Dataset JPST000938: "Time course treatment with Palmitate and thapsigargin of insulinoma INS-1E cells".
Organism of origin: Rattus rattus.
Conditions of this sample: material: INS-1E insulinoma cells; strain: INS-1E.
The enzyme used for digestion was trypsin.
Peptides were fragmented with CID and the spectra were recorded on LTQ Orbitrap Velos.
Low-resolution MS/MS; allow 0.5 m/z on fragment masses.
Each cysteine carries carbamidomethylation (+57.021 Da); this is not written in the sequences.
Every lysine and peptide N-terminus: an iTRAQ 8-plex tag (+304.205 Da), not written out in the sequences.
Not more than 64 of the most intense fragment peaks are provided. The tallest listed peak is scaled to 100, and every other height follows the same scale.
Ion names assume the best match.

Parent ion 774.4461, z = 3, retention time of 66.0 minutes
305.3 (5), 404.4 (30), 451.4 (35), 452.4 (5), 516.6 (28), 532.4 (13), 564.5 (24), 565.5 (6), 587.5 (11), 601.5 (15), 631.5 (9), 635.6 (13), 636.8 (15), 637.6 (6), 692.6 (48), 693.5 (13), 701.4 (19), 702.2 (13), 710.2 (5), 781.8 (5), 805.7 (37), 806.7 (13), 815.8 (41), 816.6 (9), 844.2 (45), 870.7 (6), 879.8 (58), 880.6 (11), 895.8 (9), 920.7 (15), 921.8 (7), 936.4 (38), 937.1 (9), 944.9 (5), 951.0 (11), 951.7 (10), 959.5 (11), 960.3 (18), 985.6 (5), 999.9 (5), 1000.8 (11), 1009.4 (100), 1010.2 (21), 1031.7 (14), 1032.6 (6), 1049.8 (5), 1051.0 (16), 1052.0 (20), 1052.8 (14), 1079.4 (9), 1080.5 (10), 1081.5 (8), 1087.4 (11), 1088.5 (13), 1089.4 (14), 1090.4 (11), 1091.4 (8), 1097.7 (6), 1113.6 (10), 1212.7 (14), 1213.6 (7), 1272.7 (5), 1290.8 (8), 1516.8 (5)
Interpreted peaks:
| m/z | ion |
|---|---|
| 404.4 | b1 |
| 451.4 | y1 |
| 452.4 | y1+i |
| 516.6 | b6²⁺ |
| 532.4 | b2 |
| 564.5 | y2 |
| 565.5 | y2+i |
| 601.5 | b8²⁺ |
| 631.5 | b3 |
| 635.6 | y3 |
| 636.8 | b9²⁺ or y10-H2O²⁺ |
| 692.6 | y4 |
| 693.5 | y4+i |
| 701.4 | b10²⁺ |
| 781.8 | y12²⁺ |
| 805.7 | y5 |
| 806.7 | y5+i |
| 815.8 | b12²⁺ |
| 844.2 | b13²⁺ |
| 870.7 | b14-H2O²⁺ |
| 879.8 | b14²⁺ |
| 895.8 | y14²⁺ |
| 920.7 | y6 |
| 921.8 | y6+i |
| 936.4 | b15²⁺ |
| 959.5 | y15²⁺ |
| 1031.7 | b6 |
| 1049.8 | y7 |
| 1272.7 | b9 |
| 1290.8 | y10 |
| 1516.8 | b11 |
Peptide candidates:
- VQVERDGLAEDLGALK (very high, 99%)
Mods: only the fixed ones
Formula: C87[13C]14H173N27[15N]2O32
Theoretical neutral mass: 2320.3212 Da
Mass error: -2.0 ppm
Intensity explained: 58%
Backbone bonds with an ion: 13 of 15
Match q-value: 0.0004
Measured neutral mass: 2320.316 Da
Residues whose order the peaks leave open: R5-D6, G7-L8